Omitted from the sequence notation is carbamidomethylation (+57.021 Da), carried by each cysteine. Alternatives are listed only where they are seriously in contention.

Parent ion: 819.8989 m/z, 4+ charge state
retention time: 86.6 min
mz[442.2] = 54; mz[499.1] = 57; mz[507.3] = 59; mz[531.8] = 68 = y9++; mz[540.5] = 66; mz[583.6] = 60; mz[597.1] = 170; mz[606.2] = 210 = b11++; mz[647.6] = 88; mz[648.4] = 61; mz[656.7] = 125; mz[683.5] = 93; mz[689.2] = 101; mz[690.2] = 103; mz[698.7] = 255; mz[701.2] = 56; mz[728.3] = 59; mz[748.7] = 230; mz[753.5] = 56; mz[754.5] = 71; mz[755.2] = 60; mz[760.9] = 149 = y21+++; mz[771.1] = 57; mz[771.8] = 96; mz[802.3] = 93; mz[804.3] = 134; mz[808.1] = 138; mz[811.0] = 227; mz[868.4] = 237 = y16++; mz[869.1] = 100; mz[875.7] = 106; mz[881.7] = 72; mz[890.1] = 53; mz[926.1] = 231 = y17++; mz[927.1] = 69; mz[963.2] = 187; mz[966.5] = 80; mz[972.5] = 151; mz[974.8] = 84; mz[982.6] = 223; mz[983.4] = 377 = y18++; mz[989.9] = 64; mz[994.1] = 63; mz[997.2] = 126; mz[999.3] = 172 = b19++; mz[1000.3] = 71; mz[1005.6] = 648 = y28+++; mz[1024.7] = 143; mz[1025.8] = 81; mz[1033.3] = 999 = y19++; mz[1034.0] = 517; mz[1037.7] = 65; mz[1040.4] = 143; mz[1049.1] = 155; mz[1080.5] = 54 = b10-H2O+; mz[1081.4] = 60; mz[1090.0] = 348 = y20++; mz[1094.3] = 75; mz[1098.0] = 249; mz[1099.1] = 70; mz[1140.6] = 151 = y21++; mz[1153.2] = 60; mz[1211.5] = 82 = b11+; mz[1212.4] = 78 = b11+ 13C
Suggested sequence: MMVDK[+6.0201]DGDVTITNDGATILSMMDVDHQIAK[+6.0201]
Reliability: probable
PTMs: a heavy SILAC label on K5 and a heavy SILAC label on K30
Elemental formula: C123[13C]12H226N36O49S4
Precursor error: +2.4 ppm
Protein match: T-complex protein 1 subunit epsilon (Cct5, P80316)
Neutral mass: 3275.566 Da

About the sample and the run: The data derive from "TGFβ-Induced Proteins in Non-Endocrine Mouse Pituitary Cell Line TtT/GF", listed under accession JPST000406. The sample originates from Mus musculus. Experimental condition: strain: TtT/GF; material: cultured cells; silac mix: vehicle (light) and SB431542 TGFβ receptor I inhibitor (heavy); fraction: fraction 2. Proteolysis: trypsin. Measured on LTQ Orbitrap. Expect fragment mass errors of up to 0.5 m/z.